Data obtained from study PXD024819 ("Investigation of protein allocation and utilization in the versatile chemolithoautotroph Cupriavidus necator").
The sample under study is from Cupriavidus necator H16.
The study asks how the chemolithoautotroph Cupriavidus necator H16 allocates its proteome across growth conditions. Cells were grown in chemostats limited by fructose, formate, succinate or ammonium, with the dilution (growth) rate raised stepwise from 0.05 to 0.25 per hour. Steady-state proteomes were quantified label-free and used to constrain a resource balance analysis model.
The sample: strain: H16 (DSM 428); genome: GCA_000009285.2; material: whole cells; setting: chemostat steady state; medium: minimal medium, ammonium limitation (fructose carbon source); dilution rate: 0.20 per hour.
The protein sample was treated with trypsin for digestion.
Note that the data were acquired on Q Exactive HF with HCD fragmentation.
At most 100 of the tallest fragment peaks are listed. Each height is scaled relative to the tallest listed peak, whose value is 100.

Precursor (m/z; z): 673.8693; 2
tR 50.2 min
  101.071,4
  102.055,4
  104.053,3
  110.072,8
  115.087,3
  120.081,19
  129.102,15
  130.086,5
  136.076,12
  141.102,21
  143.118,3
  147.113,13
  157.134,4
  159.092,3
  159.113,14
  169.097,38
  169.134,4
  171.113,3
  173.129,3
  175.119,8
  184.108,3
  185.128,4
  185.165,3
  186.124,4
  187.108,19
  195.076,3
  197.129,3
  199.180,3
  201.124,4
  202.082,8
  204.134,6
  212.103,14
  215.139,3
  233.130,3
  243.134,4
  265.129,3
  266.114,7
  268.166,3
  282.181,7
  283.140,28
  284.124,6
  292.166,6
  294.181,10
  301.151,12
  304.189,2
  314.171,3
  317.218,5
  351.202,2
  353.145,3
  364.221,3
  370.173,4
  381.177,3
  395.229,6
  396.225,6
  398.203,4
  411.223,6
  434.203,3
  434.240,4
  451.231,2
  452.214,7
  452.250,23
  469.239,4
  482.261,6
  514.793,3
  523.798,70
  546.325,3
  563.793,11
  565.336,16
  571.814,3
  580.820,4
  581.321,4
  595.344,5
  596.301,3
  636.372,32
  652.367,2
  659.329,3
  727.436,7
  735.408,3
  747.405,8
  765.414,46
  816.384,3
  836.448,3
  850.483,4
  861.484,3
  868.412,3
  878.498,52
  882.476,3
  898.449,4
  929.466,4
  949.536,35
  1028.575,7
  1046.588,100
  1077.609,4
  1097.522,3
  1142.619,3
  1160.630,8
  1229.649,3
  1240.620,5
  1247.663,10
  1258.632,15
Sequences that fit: {"VSNPALEALGTFK": "secure, 99%"}
Chemical formula: C61H99N15O19; Theoretical neutral mass: 1345.7242 Da; Error: -0.1 ppm; Backbone bonds with an ion: 12 of 12; Species: Cupriavidus necator; Neutral mass: 1345.724 Da; Residues whose order the peaks leave open: none
Peak annotations:
- 147.113: y1
- 294.181: y2
- 395.229: y3
- 452.250: y4
- 565.336: y5
- 636.372: y6
- 765.414: y7
- 878.498: y8
- 949.536: y9
- 1046.588: y10
- 523.798: y10(2+)
- 1160.630: y11
- 580.820: y11(2+)
- 1247.663: y12
- 187.108: b2
- 301.151: b3
- 398.203: b4
- 469.239: b5
- 129.102: y1-H2O
- 130.086: y1-NH3
- 434.240: y4-H2O
- 747.405: y7-H2O
- 1028.575: y10-H2O
- 514.793: y10-H2O(2+)
- 1142.619: y11-H2O
- 571.814: y11-H2O(2+)
- 1229.649: y12-H2O
- 169.097: b2-H2O
- 283.140: b3-H2O
- 284.124: b3-NH3
- 381.177: b4-NH3
- 451.231: b5-H2O
- 452.214: b5-NH3
- 159.113: a2
- 143.118: LG-CO internal
- 157.134: AL-CO internal
- 171.113: LG internal
- 184.108: NP-CO internal
- 185.128: AL internal
- 202.082: SN internal
- 212.103: NP internal
- 215.139: LE-CO internal
- 243.134: LE internal
- 282.181: PAL internal
- 314.171: ALE internal
- 370.173: SNPA internal
- 396.225: NPAL internal
- 411.223: PALE internal
- 482.261: PALEA internal
- 595.344: PALEAL internal
- 102.055: imm(E)
- 120.081: imm(F)
- 581.321: y11(2+)+i